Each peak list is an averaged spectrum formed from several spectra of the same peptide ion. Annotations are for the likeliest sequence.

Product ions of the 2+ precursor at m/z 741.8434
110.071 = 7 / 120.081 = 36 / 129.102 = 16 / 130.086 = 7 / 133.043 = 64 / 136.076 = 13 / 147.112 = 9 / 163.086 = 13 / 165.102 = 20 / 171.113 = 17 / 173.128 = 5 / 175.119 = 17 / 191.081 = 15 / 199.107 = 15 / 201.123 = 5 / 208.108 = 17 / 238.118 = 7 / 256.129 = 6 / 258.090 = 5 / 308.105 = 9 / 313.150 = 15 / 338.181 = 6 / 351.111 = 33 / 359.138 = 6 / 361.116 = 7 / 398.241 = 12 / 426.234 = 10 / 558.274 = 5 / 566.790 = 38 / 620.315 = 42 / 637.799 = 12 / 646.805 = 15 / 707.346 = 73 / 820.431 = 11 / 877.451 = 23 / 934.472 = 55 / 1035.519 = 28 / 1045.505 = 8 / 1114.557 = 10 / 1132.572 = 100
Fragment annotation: 175.119: y1 +R; 338.181: y2 +Y; 620.315: y5 +PAN; 707.346: y6 +S; 820.431: y7 +I; 877.451: y8 +G; 934.472: y9 +G; 1035.519: y10 +T; 1132.572: y11 +P; 566.790: y11(2+); 646.805: y12(2+) +C(+57.02); 191.081: b1 +(+43.01)-F; 351.111: b2 +C(+57.02); 1114.557: y11-H2O; 558.274: y11-NH3(2+); 637.799: y12-H2O(2+); 163.086: a1; 171.113: internal-GI; 173.128: internal-IS-CO; 199.107: internal-PT; 201.123: internal-IS; 238.118: internal-PTG-H2O; 256.129: internal-PTG; 258.090: internal-C(+57.02)P; 313.150: internal-PTGG; 359.138: internal-C(+57.02)PT; 426.234: internal-PTGGI; 120.081: F immonium; 133.043: C(cam) immonium; 136.076: Y immonium
Possible peptides: {"(+43.01)-FC(+57.02)PTGGISPANYR": "99%"}
Formula: C64H95N19O20S
Share of listed intensity explained: 86%
Source protein: KHG/KDPG aldolase (eda, P0A955)
Taxon: Escherichia coli
Order not shown by the fragments: P9-N11

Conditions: The sample analysed here came from Escherichia coli. The technique used to fragment the peptides was HCD.